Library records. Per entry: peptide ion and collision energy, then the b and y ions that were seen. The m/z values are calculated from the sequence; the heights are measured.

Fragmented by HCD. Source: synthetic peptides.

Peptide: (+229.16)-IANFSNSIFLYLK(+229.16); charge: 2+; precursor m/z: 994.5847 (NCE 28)
  343.254: 9902 [b(1)]
  376.276: 9902 [y(1)]
  414.291: 5801 [b(2)]
  489.360: 5898 [y(2)]
  528.334: 4600 [b(3)]
  652.423: 10000 [y(3)]
  675.403: 6001 [b(4)]
  762.435: 5498 [b(5)]
  765.507: 5298 [y(4)]
  876.478: 2800 [b(6)]
  912.576: 7998 [y(5)]
  963.510: 3501 [b(7)]
  1076.594: 5000 [b(8)]
  1112.692: 2800 [y(7)]
  1313.767: 3999 [y(9)]
  1336.746: 3701 [b(10)]
  1460.835: 3301 [y(10)]
  1612.894: 3000 [b(12)]
  1645.915: 5601 [y(12)]

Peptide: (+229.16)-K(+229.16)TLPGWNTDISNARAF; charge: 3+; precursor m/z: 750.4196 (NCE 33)
  166.086: 300 [y(1)]
  237.123: 300 [y(2)]
  294.218: 800 [b(1)(2+)]
  344.742: 4700 [b(2)(2+)]
  393.224: 400 [y(3)]
  401.284: 10000 [b(3)(2+)]
  449.810: 400 [b(4)(2+)]
  464.262: 500 [y(4)]
  478.321: 3101 [b(5)(2+)]
  571.360: 1500 [b(6)(2+)]
  578.305: 400 [y(5)]
  587.428: 700 [b(1)]
  628.382: 2200 [b(7)(2+)]
  665.337: 1801 [y(6)]
  678.906: 500 [b(8)(2+)]
  688.476: 1000 [b(2)]
  724.849: 700 [y(13)(2+)]
  736.419: 3401 [b(9)(2+)]
  778.421: 2700 [y(7)]
  792.961: 400 [b(10)(2+)]
  801.560: 1400 [b(3)]
  836.477: 200 [b(11)(2+)]
  893.448: 1100 [y(8)]
  929.017: 100 [b(13)(2+)]
  955.634: 400 [b(5)]
  994.495: 1000 [y(9)]
  1108.538: 1100 [y(10)]
  1141.713: 100 [b(6)]
  1294.617: 200 [y(11)]
  1351.639: 300 [y(12)]
  1448.692: 700 [y(13)]

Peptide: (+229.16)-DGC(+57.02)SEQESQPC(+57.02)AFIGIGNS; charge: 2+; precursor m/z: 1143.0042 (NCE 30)
  220.093: 400 [y(2)]
  277.114: 800 [y(3)]
  345.197: 1300 [b(1)]
  390.198: 500 [y(4)]
  447.220: 1500 [y(5)]
  560.304: 1000 [y(6)]
  562.249: 600 [b(3)]
  778.324: 1000 [b(5)]
  906.382: 1000 [b(6)]
  1035.425: 2900 [b(7)]
  1122.457: 1500 [b(8)]
  1250.516: 10000 [b(9)]
  1578.636: 500 [b(12)]
  1725.705: 700 [b(13)]
  1838.789: 600 [b(14)]

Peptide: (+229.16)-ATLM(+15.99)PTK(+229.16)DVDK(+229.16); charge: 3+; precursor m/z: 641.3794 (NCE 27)
  301.207: 2786 [b(1)]
  376.276: 10000 [y(1)]
  402.255: 1393 [b(2)]
  491.303: 1519 [y(2)]
  515.339: 1393 [b(3)]
  531.832: 1140 [y(5)(2+)]
  590.371: 5571 [y(3)]
  609.370: 3923 [b(7)(2+)]
  630.882: 8608 [y(7)(2+)]
  662.374: 3164 [b(4)]
  666.883: 10000 [b(8)(2+)]
  704.400: 2152 [y(8)(2+)]
  705.398: 2025 [y(4)]
  716.418: 1266 [b(9)(2+)]
  760.942: 1266 [y(9)(2+)]
  773.931: 9238 [b(10)(2+)]
  811.465: 3037 [y(10)(2+)]

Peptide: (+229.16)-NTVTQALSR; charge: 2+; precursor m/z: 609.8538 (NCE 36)
  175.119: 8101 [y(1)]
  262.151: 1400 [y(2)]
  344.213: 4199 [b(1)]
  375.235: 800 [y(3)]
  445.261: 4099 [b(2)]
  446.272: 1500 [y(4)]
  544.329: 6201 [b(3)]
  574.331: 1000 [y(5)]
  645.377: 3501 [b(4)]
  675.378: 3701 [y(6)]
  773.435: 6602 [b(5)]
  774.447: 4099 [y(7)]
  844.473: 10000 [b(6)]
  875.495: 4800 [y(8)]
  957.557: 3501 [b(7)]
  1044.589: 2900 [b(8)]

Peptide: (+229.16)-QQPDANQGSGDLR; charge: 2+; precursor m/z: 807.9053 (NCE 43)
  175.119: 4900 [y(1)]
  288.203: 10000 [y(2)]
  358.229: 8501 [b(1)]
  403.230: 200 [y(3)]
  460.251: 400 [y(4)]
  486.287: 5698 [b(2)]
  547.283: 300 [y(5)]
  583.340: 100 [b(3)]
  604.305: 900 [y(6)]
  698.367: 2700 [b(4)]
  732.363: 400 [y(7)]
  769.404: 700 [b(5)]
  846.406: 400 [y(8)]
  883.447: 800 [b(6)]
  917.444: 3501 [y(9)]
  1011.506: 200 [b(7)]
  1032.470: 300 [y(10)]
  1068.527: 100 [b(8)]
  1129.523: 1400 [y(11)]
  1257.582: 200 [y(12)]
  1327.608: 200 [b(11)]

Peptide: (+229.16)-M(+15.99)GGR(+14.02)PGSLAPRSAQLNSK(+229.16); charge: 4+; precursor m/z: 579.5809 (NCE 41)
  331.186: 900 [b(4)(2+)]
  376.276: 3000 [y(1)]
  463.308: 5698 [y(2)]
  491.249: 400 [b(3)]
  508.281: 300 [b(8)(2+)]
  543.800: 1500 [b(9)(2+)]
  552.319: 1000 [y(14)(3+)]
  577.351: 7100 [y(3)]
  580.324: 2100 [b(15)(3+)]
  609.025: 600 [y(15)(3+)]
  615.362: 3201 [y(9)(2+)]
  628.032: 2800 [y(16)(3+)]
  647.039: 10000 [y(17)(3+)]
  650.880: 2100 [y(10)(2+)]
  690.435: 3401 [y(4)]
  707.422: 2000 [y(11)(2+)]
  749.411: 400 [b(13)(2+)]
  750.938: 2000 [y(12)(2+)]
  779.449: 3201 [y(13)(2+)]
  818.493: 900 [y(5)]
  827.976: 7598 [y(14)(2+)]
  889.530: 700 [y(6)]
  970.520: 2100 [b(17)(2+)]
  976.562: 700 [y(7)]
  1497.816: 700 [b(13)]
  1500.870: 400 [y(12)]

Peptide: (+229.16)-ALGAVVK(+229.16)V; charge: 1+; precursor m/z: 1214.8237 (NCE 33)
  301.207: 1700 [b(1)]
  414.291: 2000 [b(2)]
  471.313: 1600 [b(3)]
  475.344: 5601 [y(2)]
  542.350: 6201 [b(4)]
  574.413: 5400 [y(3)]
  641.418: 10000 [b(5)]
  673.481: 2500 [y(4)]
  740.487: 7798 [b(6)]
  744.518: 1200 [y(5)]
  801.540: 3000 [y(6)]
  914.624: 2800 [y(7)]
  1097.745: 8101 [b(7)]